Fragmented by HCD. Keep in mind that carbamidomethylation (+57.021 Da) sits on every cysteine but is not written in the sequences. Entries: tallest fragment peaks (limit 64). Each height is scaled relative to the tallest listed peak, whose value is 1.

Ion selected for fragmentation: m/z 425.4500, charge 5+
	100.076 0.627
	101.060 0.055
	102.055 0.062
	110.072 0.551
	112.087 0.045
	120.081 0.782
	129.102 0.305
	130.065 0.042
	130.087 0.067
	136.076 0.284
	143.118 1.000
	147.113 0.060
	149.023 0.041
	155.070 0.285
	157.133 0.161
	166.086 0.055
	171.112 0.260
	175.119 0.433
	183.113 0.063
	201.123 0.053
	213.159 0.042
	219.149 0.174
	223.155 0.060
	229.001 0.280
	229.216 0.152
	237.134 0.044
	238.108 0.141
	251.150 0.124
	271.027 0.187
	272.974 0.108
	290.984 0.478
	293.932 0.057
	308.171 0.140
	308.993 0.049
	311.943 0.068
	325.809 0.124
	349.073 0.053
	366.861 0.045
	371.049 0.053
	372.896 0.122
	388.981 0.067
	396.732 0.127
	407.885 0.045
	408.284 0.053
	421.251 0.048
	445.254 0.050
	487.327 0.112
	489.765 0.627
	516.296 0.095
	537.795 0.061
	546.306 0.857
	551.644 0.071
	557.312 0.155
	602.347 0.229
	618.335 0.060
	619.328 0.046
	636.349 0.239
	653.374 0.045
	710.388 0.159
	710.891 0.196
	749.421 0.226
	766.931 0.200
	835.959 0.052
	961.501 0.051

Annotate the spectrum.
175.12 y1 +R, 636.35 y5, 396.73 y6^2 +R, 489.77 y8^2 +GE, 546.31 y9^2 +L, 653.37 y11^2 +TL, 710.39 y12^2 +N, 766.93 y13^2 +L, 557.31 y14^3 +H, 171.11 b2 +AV, 619.33 y5-NH3, 961.50 y8-NH3, 537.80 y9-NH3^2, 143.12 a2, 213.16 int VL, 223.16 int HL-CO, 237.13 int VH, 251.15 int HL, 308.17 int AVH, 421.25 int LAVH, 102.06 immonium E, 110.07 immonium H, 112.09 immonium R-NH3, 710.89 y12^2 13C

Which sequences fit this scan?
AVLAVHLNTLLGERPVQHR, probability 0.99

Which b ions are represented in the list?
b2.

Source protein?
Macrophage-capping protein (CAPG, P40121), residues 78 to 96.